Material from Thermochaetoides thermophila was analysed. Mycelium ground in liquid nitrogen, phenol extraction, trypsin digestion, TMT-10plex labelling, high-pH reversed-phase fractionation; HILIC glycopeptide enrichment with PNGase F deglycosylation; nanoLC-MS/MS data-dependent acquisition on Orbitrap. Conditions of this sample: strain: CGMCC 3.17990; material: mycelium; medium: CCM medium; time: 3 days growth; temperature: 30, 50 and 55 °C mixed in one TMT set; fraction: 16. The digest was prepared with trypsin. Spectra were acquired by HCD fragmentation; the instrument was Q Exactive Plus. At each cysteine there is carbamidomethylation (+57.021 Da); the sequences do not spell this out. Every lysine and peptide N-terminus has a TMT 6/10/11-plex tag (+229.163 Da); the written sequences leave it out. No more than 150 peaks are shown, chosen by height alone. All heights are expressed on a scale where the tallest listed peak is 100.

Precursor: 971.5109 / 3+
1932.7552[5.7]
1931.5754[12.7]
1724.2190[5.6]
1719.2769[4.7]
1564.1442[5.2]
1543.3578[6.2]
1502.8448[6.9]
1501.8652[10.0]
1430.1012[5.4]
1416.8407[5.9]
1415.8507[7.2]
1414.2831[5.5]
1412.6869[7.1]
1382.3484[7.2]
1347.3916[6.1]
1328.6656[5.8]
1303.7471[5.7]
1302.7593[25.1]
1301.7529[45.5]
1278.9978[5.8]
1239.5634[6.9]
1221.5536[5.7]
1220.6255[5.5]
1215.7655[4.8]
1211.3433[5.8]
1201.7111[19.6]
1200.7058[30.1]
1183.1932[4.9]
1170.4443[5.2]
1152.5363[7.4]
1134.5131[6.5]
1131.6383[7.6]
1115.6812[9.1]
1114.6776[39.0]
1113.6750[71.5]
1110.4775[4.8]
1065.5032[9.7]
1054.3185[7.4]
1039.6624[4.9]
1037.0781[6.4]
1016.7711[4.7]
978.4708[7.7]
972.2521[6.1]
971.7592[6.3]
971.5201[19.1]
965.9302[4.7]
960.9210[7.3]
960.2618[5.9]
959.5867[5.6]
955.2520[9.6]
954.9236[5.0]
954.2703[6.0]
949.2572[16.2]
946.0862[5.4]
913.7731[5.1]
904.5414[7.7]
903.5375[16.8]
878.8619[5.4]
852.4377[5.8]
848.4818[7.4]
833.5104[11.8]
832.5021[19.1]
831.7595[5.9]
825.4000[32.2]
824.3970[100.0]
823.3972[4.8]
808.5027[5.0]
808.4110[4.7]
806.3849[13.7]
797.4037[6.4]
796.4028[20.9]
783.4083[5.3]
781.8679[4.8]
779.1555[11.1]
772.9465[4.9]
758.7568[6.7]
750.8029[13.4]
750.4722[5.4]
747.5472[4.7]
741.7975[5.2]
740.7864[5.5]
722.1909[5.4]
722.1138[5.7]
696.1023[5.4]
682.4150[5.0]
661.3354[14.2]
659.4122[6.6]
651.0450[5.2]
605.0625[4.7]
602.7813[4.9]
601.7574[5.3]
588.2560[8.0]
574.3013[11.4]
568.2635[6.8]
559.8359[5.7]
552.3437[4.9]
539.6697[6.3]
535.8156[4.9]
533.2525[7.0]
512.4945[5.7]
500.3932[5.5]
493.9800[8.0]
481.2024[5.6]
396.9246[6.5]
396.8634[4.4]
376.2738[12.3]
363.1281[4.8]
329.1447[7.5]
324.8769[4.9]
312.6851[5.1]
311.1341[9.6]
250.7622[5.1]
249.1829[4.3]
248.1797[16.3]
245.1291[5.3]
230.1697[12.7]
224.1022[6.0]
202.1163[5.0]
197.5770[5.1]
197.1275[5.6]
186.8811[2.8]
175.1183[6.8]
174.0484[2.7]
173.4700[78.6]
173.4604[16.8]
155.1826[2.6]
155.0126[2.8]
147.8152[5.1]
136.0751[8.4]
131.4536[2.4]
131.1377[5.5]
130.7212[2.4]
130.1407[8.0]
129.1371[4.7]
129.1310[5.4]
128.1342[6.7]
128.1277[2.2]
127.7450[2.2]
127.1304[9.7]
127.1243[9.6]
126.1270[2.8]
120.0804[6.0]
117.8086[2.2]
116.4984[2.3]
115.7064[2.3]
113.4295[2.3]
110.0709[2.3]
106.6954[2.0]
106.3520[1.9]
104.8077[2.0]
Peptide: AASDSYPGSSSTASLTSPLAGLLNFLR
Assignment confidence: high
Modified residues: only the fixed ones
Calculated mass: 2911.5130 Da
Precursor error: -0.7 ppm
Bond coverage: 14 of 26
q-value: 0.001
From protein: DUF676 domain-containing protein (CTHT_0033670, G0S5U7)
Protein positions: 685-711
Protein's organism: Chaetomium thermophilum
Order not fixed by the main ion series: A1-D4, P7-G8, T12-A13, S14-L15, P18-L19, G21-L26
Ions assigned:
824.3970: b6
1113.6750: y10
1301.7529: y12
1114.6776: y10 13C
825.4000: b6 13C
1200.7058: y11
1302.7593: y12 13C
796.4028: a6
1201.7111: y11 13C
832.5021: y7
903.5375: y8
661.3354: b5
806.3849: b6-H2O
230.1697: intact tag
833.5104: y7 13C
574.3013: b4
1501.8652: y14
127.1304: reporter ion
1065.5032: b9
127.1243: reporter ion
1115.6812: y10 13C2
136.0751: Y immonium
130.1407: reporter ion
978.4708: b8
904.5414: y8 13C
329.1447: internal PGSS
1152.5363: b10
1239.5634: b11
175.1183: y1
128.1342: reporter ion
1134.5131: b10-H2O
797.4037: a6 13C
120.0804: F immonium
1221.5536: b11-H2O
131.1377: reporter ion
129.1310: reporter ion
129.1371: reporter ion
126.1270: reporter ion
128.1277: reporter ion